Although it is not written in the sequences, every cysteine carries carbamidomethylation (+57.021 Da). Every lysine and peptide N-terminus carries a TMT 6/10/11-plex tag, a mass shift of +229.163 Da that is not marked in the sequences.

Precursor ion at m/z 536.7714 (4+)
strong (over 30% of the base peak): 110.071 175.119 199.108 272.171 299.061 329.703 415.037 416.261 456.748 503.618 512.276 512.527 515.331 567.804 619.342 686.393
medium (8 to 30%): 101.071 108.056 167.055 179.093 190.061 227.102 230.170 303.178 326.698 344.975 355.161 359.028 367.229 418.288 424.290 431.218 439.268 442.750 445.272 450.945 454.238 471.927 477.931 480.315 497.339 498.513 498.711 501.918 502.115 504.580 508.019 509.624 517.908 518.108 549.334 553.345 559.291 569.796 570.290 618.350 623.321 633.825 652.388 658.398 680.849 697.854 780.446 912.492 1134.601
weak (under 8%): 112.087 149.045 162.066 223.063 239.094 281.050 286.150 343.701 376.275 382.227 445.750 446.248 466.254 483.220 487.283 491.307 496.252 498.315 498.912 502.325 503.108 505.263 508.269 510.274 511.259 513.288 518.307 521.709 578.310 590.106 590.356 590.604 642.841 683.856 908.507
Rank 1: HLS(+79.97)HPEPEQQHVIQR
Reliability: very high
Could also be: nothing close
Modified residues: phosphorylation on S3
Elemental formula: C87[13C]4H144N28[15N]O29P
Calculated mass: 2143.0527 Da
Explained intensity: 44%
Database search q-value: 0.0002
Organism: Mus musculus
Order not shown by the fragments: S3-H4, P5-E6, P7-E8
Peak labels:
110.071,immonium H
567.804,y9++
512.527,p-H3PO4++++ iso1
512.276,p-H3PO4++++
416.261,y3
515.331,y4
686.393,b4-H3PO4
175.119,y1
456.748,b6-H3PO4++
652.388,y5
367.229,b1
549.334,b3-H3PO4
230.170,whole tag
697.854,b10-H3PO4++
569.796,b8-H3PO4++
326.698,y5++
559.291,y9-NH3++
633.825,b9-H3PO4++
355.161,PEQ internal
454.238,y11+++
101.071,immonium Q
480.315,b2
623.321,y10-H2O++
303.178,y2
680.849,y11++
780.446,y6
912.492,b6-H3PO4
1134.601,y9
343.701,b4-H3PO4++
446.248,y7-NH3++
908.507,y7
286.150,y2-NH3
483.220,PEQQ internal
510.274,y8-H2O++
112.087,immonium R-NH3

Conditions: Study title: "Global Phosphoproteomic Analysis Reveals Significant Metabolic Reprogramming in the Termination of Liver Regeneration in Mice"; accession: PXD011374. The sample analysed here came from Mus musculus. Experimental condition: material: liver; extract: phosphopeptides (IMAC enrichment). Proteins were proteolysed with trypsin. MS2 spectra: HCD, acquired on Q Exactive Plus.